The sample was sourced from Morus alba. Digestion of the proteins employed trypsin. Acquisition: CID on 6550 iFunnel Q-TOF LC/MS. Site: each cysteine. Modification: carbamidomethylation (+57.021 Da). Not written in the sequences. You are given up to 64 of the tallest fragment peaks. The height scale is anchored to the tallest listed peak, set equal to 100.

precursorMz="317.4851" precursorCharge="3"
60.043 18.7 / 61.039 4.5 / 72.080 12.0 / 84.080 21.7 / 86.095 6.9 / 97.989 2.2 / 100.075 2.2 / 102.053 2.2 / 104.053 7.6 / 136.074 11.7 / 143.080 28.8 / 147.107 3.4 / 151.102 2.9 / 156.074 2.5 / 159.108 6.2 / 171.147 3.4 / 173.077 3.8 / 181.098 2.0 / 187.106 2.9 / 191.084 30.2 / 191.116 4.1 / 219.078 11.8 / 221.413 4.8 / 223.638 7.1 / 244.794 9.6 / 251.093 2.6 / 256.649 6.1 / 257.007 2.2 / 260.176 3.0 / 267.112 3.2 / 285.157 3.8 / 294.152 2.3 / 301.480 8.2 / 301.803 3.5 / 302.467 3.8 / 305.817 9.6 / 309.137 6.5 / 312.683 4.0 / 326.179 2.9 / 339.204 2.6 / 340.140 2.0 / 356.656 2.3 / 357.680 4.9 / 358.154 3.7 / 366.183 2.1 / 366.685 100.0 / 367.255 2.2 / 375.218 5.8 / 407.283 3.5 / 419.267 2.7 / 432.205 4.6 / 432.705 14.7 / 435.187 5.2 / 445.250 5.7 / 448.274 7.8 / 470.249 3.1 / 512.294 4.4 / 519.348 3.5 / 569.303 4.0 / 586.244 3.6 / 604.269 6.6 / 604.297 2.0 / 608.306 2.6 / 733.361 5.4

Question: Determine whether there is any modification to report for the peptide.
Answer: No, there is none to report.

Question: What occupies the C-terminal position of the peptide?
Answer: It is lysine (K).

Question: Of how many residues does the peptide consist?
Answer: A total of 8 residues.

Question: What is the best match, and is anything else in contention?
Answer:
* SMYGHVEK 90%

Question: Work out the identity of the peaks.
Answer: {"375.218": "y(3)", "256.649": "y(4) 2+", "569.303": "y(5)", "285.157": "y(5) 2+", "366.685": "y(6) 2+", "244.794": "y(6) 3+", "432.205": "y(7) 2+", "219.078": "b(2)", "357.680": "y(6)-H2O 2+", "60.043": "a(1)", "191.084": "a(2)", "72.080": "imm. V", "84.080": "imm. K-NH3", "104.053": "imm. M", "136.074": "imm. Y"}